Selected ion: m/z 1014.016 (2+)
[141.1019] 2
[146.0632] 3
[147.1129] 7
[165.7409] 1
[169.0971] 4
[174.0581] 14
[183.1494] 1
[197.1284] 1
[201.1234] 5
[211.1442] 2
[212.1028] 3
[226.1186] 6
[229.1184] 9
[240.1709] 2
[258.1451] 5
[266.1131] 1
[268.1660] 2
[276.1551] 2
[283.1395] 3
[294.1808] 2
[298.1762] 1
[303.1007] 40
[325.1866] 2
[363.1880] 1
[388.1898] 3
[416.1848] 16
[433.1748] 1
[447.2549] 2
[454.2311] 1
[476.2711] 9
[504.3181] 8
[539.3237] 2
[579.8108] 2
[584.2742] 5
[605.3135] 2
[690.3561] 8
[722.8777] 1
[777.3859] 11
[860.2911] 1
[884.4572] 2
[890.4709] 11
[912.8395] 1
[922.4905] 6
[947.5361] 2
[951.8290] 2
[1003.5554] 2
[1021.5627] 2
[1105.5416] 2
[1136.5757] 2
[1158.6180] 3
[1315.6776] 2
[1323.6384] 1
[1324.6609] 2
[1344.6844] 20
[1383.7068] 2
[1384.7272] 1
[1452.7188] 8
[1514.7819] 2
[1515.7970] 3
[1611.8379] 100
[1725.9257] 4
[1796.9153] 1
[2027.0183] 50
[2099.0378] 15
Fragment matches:
147.1129 → y(1) +K
276.1551 → y(2) +E
476.2711 → y(4) +SI
605.3135 → y(5) +E
922.4905 → y(8) +FAV
1021.5627 → y(9) +V
1158.6180 → y(10) +H
579.8108 → y(10)²⁺
1344.6844 → y(12) +GE
1514.7819 → y(14) +AV
1611.8379 → y(15) +P
174.0581 → b(1) +(ac)-M
303.1007 → b(2) +E
416.1848 → b(3) +L
584.2742 → b(5) +PA
1105.5416 → b(10)
1323.6384 → b(12) +FA
258.1451 → y(2)-H2O
146.0632 → a(1)
388.1898 → a(3)
2027.0183 → parent
141.1019 → internal PA-CO
169.0971 → internal PA
183.1494 → internal LP-CO
201.1234 → internal SI
211.1442 → internal LP
229.1184 → internal VE
268.1660 → internal PAV
325.1866 → internal PAVG
454.2311 → internal PAVGE
Candidates: {"(ac)-MELPAVGEHVFAVESIEK": 0.99}
Formula: C91H143N21O29S
Monoisotopic mass: 2026.0081 Da
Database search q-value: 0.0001
From protein: E3 SUMO-protein ligase CBX4 (Cbx4, O55187)
Protein positions: 1-18
Neutral mass: 2026.017 Da
Residues the ladder does not order: G7-E8, F11-A12, S15-I16

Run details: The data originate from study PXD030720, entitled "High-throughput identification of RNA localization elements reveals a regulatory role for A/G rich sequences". The sample material stems from Mus musculus. Sample details: material: RNA pull-down eluate from differentiated neuronal cell lysate; extract: desthiobiotinylated RNA affinity purification. Protein digestion was performed with trypsin. Instrument: Q Exactive HF. The software merged each recognised isotope cluster into one peak at charge 1.